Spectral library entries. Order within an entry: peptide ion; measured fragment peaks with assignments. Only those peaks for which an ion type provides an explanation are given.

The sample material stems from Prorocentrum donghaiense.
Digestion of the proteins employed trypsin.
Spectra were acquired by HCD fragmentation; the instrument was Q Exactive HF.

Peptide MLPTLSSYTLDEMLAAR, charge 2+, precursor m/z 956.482
104.0530 12 M immonium
171.1121 45 internal-PT-CO
173.1289 2 internal-LS-CO
175.0704 2 internal-SS
175.1187 16 y(1)
181.0967 80 internal-PT-H2O
187.1431 8 internal-TL-CO
199.1071 69 internal-PT
201.1225 4 internal-LS
215.1384 4 internal-TL
217.1363 65 a(2)
245.1308 22 b(2)
246.1558 11 y(2)
294.1799 51 internal-LPT-H2O
302.1684 2 internal-TLS
312.1908 24 internal-LPT
317.1914 18 y(3)
399.2242 18 internal-PTLS
415.2354 2 a(4)
425.2173 12 b(4)-H2O
430.2737 8 y(4)
443.2291 9 b(4)
486.2523 3 internal-PTLSS
538.3041 7 b(5)-H2O
561.3170 17 y(5)
690.3571 39 y(6)
805.3837 34 y(7)
834.4213 2 y(15)++
918.4678 35 y(8)
1019.5142 57 y(9)
1182.5807 52 y(10)
1251.5936 2 y(11)-H2O
1269.6082 57 y(11)
1338.6406 9 y(12)-H2O
1356.6431 100 y(12)
1469.7256 29 y(13)
1570.7794 13 y(14)
1667.8243 21 y(15)
Est. probability: 0.99

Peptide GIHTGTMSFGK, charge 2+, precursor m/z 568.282
104.0529 5 M immonium
110.0713 100 H immonium
120.0808 24 F immonium
129.1021 39 y(1)-H2O
130.0860 16 y(1)-NH3
143.1176 19 a(2)
147.1123 21 y(1)
171.1121 3 b(2)
186.1232 11 y(2)-H2O
187.1067 4 y(2)-NH3
204.1338 31 y(2)
239.1133 14 internal-HT
251.1497 2 internal-IH
280.1739 1 a(3)
290.1599 23 b(3)-H2O
308.1707 19 b(3)
351.2016 13 y(3)
409.2169 4 b(4)
438.2329 9 y(4)
474.2221 6 y(9)-H2O++
483.2275 3 y(9)++
549.2736 1 b(6)-H2O
670.3220 3 y(6)
727.3437 17 y(7)
767.3469 3 b(8)-H2O
785.3611 3 b(8)
810.3762 3 y(8)-H2O
828.3896 23 y(8)
947.4442 2 y(9)-H2O
965.4442 4 y(9)
Est. probability: 0.99

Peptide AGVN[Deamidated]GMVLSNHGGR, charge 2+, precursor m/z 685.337
101.0713 11 a(2)
104.0535 13 M immonium
110.0716 23 H immonium
129.0659 15 b(2)
129.1021 53 internal-GV-CO
157.0970 8 internal-GV
175.1188 28 y(1)
185.1645 20 internal-VL-CO
189.0692 5 internal-GM
213.1602 8 internal-VL
215.1023 8 internal-VN[Deamidated]
228.1339 16 b(3)
232.1403 11 y(2)
272.1241 15 internal-GVN[Deamidated]
289.1587 21 y(3)
304.0955 16 internal-N[Deamidated]GM
343.1598 16 b(4)
403.1657 8 internal-VN[Deamidated]GM
426.2188 15 y(4)
531.2237 11 b(6)
540.2650 18 y(5)
627.2937 70 y(6)
723.3531 8 y(7)-NH3
740.3778 100 y(7)
839.4462 77 y(8)
970.4891 15 y(9)
1027.5109 36 y(10)
1142.5375 33 y(11)
Est. probability: 0.99